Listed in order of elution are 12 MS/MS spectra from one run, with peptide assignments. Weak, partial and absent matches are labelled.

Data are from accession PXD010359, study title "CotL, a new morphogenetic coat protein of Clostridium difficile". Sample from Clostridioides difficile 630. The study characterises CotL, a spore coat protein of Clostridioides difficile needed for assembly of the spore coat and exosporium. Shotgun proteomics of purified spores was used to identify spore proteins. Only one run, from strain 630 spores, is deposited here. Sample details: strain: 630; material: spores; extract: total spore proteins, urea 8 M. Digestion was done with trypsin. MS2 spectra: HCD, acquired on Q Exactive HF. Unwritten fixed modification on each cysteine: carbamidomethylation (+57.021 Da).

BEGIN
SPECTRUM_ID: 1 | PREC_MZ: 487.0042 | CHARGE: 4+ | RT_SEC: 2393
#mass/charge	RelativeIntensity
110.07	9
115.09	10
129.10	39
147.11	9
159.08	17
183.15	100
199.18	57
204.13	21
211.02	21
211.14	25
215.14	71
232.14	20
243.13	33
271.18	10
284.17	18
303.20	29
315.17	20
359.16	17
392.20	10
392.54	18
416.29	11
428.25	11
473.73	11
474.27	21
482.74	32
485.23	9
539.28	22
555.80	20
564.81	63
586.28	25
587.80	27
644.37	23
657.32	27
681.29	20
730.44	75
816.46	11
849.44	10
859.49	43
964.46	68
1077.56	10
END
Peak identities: 147.11 = y1 | 284.17 = y2 | 849.44 = y8 | 964.46 = y9 | 482.74 = y9++ | 1077.56 = y10 | 539.28 = y10++ | 587.80 = y11++ | 392.20 = y11+++ | 586.28 = b7 | 657.32 = b8 | 129.10 = y1-H2O | 473.73 = y9-H2O++ | 115.09 = a2 | 315.17 = internal GVTG | 359.16 = internal TGEA | 110.07 = H immonium | 392.54 = y11+++ M+1
Rank 1: AAGVTGEAIPIN(deam)GGTNHVHK with an M+1 precursor 0.75

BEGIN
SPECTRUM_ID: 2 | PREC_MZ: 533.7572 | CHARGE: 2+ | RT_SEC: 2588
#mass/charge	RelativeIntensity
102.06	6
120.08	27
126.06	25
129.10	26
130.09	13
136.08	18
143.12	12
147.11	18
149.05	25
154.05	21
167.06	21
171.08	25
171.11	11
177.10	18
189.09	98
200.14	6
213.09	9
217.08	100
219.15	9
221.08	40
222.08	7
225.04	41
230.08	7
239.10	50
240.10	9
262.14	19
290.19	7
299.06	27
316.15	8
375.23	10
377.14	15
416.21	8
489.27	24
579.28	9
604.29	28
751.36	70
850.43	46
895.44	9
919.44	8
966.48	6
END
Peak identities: 147.11 = y1 | 262.14 = y2 | 375.23 = y3 | 489.27 = y4 | 604.29 = y5 | 751.36 = y6 | 850.43 = y7 | 217.08 = b2 | 316.15 = b3 | 129.10 = y1-H2O | 130.09 = y1-NH3 | 189.09 = a2 | 230.08 = internal N(deam)N | 377.14 = internal FN(deam)N | 102.06 = E immonium | 120.08 = F immonium
Rank 1: SEVFN(deam)NLDK 0.95

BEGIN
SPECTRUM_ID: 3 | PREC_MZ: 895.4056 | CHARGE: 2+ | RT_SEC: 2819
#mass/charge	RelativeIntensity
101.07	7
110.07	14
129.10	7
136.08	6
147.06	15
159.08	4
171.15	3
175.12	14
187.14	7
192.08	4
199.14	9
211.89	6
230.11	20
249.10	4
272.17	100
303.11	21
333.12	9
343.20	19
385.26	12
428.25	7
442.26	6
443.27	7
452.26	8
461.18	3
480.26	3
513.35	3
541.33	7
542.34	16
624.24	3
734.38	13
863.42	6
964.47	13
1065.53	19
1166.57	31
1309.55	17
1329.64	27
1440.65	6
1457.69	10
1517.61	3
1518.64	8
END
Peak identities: 175.12 = y1 | 385.26 = y3 | 734.38 = y6 | 863.42 = y7 | 964.47 = y8 | 1065.53 = y9 | 1166.57 = y10 | 1329.64 = y11 | 1457.69 = y12 | 333.12 = b3 | 461.18 = b4 | 624.24 = b5 | 101.07 = Q immonium | 136.08 = Y immonium
Rank 1: (carb)-SAMQYTTTEGYEPLR 0.70

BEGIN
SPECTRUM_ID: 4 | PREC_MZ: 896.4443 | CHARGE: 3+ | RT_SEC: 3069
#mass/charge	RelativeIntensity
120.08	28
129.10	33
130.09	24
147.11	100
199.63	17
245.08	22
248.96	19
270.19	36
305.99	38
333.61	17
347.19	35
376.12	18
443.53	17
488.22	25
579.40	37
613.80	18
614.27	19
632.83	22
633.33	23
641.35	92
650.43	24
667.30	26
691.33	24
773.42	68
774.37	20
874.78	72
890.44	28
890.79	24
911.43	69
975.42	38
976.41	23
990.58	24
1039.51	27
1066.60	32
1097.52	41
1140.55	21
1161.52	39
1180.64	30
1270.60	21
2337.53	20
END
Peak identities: 147.11 = y1 | 347.19 = y3 | 691.33 = y6 | 975.42 = y8 | 488.22 = y8++ | 1161.52 = y10 | 270.19 = b2 | 579.40 = b5 | 650.43 = b6 | 1066.60 = b11 | 1180.64 = b12 | 641.35 = b13++ | 1270.60 = b24++ | 129.10 = y1-H2O | 130.09 = y1-NH3 | 774.37 = y7-CH4SO | 1097.52 = y10-CH4SO | 632.83 = b13-NH3++ | 874.78 = precursor-CH4SO+++ | 890.44 = precursor-NH3+++ | 633.33 = b13-NH3++ M+1
Rank 1: RIPVIAGTGSNNTMLSVHM(ox)SQEAEK with an M+1 precursor 0.90

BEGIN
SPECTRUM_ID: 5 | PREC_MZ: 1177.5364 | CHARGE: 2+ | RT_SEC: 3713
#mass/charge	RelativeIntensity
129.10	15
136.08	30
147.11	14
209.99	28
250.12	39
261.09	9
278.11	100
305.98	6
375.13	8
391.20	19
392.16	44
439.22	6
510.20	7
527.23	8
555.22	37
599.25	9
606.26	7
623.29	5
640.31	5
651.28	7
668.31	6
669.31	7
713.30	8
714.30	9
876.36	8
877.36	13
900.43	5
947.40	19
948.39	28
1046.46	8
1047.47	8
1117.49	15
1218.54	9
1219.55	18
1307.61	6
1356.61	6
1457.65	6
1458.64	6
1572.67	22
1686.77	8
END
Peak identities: 147.11 = y1 | 439.22 = y3 | 599.25 = y4 | 713.30 = y5 | 876.36 = y6 | 947.40 = y7 | 1046.46 = y8 | 1117.49 = y9 | 1218.54 = y10 | 278.11 = b2 | 392.16 = b3 | 555.22 = b4 | 668.31 = b5 | 129.10 = y1-H2O | 669.31 = y11-H2O++ | 261.09 = b2-NH3 | 375.13 = b3-NH3 | 651.28 = b5-NH3 | 250.12 = a2 | 527.23 = a4 | 640.31 = a5 | 391.20 = internal NYL | 136.08 = Y immonium | 714.30 = y5 M+1 | 877.36 = y6 M+1 | 1047.47 = y8 M+1
Rank 1: NYNYLIDTHTAVAYNCYEK with an M+2 precursor 0.99

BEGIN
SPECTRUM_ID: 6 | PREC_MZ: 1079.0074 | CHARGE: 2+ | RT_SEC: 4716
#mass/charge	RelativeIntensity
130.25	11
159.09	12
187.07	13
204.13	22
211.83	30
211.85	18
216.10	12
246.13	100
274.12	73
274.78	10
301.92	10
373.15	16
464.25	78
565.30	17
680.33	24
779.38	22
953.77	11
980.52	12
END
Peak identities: 204.13 = y2 | 464.25 = y4 | 565.30 = y5 | 680.33 = y6 | 779.38 = y7 | 274.12 = b2 | 246.13 = a2 | 187.07 = internal GE | 373.15 = internal WGE | 159.09 = W immonium
Rank 1: CIWGEGDGSTLTVVDTPYGK with an M+2 precursor 0.90

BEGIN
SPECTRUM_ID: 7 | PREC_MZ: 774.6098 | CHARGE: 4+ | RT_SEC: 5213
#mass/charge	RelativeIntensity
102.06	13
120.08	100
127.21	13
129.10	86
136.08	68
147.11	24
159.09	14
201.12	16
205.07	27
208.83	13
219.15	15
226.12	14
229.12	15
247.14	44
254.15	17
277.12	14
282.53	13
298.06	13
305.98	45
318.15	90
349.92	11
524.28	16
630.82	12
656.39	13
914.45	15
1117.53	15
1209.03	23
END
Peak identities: 147.11 = y1 | 656.39 = y5 | 914.45 = y7 | 1209.03 = y20++ | 205.07 = b2 | 318.15 = b3 | 129.10 = y1-H2O | 201.12 = y2-NH3 | 254.15 = b3-CH4SO | 219.15 = internal VF-CO | 247.14 = internal VF | 277.12 = internal EF | 102.06 = E immonium | 120.08 = F immonium | 136.08 = Y immonium
Rank 1: M(ox)GIVFIPLKEEEDESDESDEEFYKAK with an M+2 precursor 0.60

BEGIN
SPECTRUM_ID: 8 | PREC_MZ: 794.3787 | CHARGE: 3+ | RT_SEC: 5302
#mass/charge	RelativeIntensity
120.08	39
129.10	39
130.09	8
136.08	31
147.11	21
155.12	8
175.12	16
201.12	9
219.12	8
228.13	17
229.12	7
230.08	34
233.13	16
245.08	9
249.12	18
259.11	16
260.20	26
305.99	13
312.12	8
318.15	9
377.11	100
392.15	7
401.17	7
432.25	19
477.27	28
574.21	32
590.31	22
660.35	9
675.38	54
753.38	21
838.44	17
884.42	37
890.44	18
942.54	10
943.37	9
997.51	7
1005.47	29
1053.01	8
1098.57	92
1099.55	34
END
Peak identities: 147.11 = y1 | 260.20 = y2 | 432.25 = y4 | 660.35 = y6 | 890.44 = y8 | 1005.47 = y9 | 1053.01 = y19++ | 129.10 = y1-H2O | 130.09 = y1-NH3 | 259.11 = b2-H2O | 249.12 = a2 | 401.17 = internal LDGD | 120.08 = F immonium
Rank 1: EFGAEMLRDN(deam)IVDTELDGDIK 0.85

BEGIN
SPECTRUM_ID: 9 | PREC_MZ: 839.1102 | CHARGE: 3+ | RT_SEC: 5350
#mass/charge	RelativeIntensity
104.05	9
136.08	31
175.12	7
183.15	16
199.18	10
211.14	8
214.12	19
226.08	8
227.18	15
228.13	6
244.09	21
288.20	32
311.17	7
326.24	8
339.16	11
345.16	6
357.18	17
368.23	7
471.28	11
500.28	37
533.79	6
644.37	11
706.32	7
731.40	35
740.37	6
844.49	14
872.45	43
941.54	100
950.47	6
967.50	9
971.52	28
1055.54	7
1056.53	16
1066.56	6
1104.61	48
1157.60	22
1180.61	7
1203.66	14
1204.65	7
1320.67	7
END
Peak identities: 175.12 = y1 | 288.20 = y2 | 644.37 = y6 | 731.40 = y7 | 844.49 = y8 | 941.54 = y9 | 1104.61 = y10 | 1203.66 = y11 | 214.12 = b2 | 740.37 = b7 | 967.50 = b9 | 1066.56 = b10 | 1180.61 = b11 | 368.23 = y3-NH3 | 950.47 = b9-NH3 | 183.15 = internal PI-CO | 211.14 = internal PI | 228.13 = internal NL | 345.16 = internal VNM | 357.18 = internal STAP | 104.05 = M immonium | 136.08 = Y immonium
Rank 1: VNLNANNLNVNMVYPISSTAPIR with an M+1 precursor 0.99

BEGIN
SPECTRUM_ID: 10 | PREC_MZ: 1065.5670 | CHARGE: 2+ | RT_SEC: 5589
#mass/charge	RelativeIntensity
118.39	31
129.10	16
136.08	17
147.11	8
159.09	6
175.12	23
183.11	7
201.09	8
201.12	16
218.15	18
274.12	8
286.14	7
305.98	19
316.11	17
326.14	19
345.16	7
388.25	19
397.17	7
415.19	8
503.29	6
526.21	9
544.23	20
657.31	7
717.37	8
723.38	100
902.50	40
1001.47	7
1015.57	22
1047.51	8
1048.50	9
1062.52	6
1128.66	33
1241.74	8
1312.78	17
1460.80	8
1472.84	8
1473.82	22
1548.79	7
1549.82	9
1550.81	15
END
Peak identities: 147.11 = y1 | 218.15 = y2 | 388.25 = y4 | 503.29 = y5 | 717.37 = y7 | 902.50 = y9 | 1015.57 = y10 | 1128.66 = y11 | 1241.74 = y12 | 1312.78 = y13 | 1472.84 = y14 | 415.19 = b4 | 544.23 = b5 | 657.31 = b6 | 1001.47 = b9 | 129.10 = y1-H2O | 326.14 = b3-H2O | 397.17 = b4-H2O | 526.21 = b5-H2O | 201.12 = a2 | 201.09 = internal AE | 274.12 = internal LC | 286.14 = internal VDA | 316.11 = internal DAE | 345.16 = internal LCA
Rank 1: EVDAELCAILLGKDVDGLAK with an M+1 precursor 0.99

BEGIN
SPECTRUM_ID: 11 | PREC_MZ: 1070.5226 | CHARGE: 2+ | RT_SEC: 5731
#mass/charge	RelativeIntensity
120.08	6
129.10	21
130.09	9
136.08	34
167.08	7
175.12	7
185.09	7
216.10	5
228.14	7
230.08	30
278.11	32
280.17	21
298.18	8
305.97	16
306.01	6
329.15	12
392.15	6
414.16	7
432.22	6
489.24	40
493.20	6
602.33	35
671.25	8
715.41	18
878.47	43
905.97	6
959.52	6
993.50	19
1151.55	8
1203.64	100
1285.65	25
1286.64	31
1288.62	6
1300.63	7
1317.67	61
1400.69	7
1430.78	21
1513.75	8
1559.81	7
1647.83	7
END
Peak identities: 175.12 = y1 | 432.22 = y3 | 489.24 = y4 | 602.33 = y5 | 715.41 = y6 | 878.47 = y7 | 993.50 = y8 | 1203.64 = y10 | 1317.67 = y11 | 1430.78 = y12 | 1559.81 = y13 | 278.11 = b2 | 392.15 = b3 | 493.20 = b4 | 216.10 = internal NT | 228.14 = internal IN | 136.08 = Y immonium
Rank 1: YNNTSEINPLDYILGQER with an M+1 precursor 0.99

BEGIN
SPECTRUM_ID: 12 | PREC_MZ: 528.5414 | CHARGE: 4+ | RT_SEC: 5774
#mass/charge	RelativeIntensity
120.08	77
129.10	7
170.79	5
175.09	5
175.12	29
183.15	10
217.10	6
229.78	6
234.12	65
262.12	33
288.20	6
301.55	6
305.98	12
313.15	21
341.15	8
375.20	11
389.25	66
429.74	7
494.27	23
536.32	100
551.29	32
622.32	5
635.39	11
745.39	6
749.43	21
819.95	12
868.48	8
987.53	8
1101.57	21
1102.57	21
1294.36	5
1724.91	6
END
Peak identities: 175.12 = y1 | 288.20 = y2 | 389.25 = y3 | 536.32 = y4 | 635.39 = y5 | 749.43 = y6 | 622.32 = y10++ | 819.95 = y14++ | 868.48 = y15++ | 262.12 = b2 | 375.20 = b3 | 551.29 = b5-H2O | 987.53 = b9-NH3 | 494.27 = b9-NH3++ | 1101.57 = b10-H2O | 1102.57 = b10-NH3 | 234.12 = a2 | 120.08 = F immonium
Rank 1: NFIPPIKGHDLENVFTLR with an M+1 precursor 0.99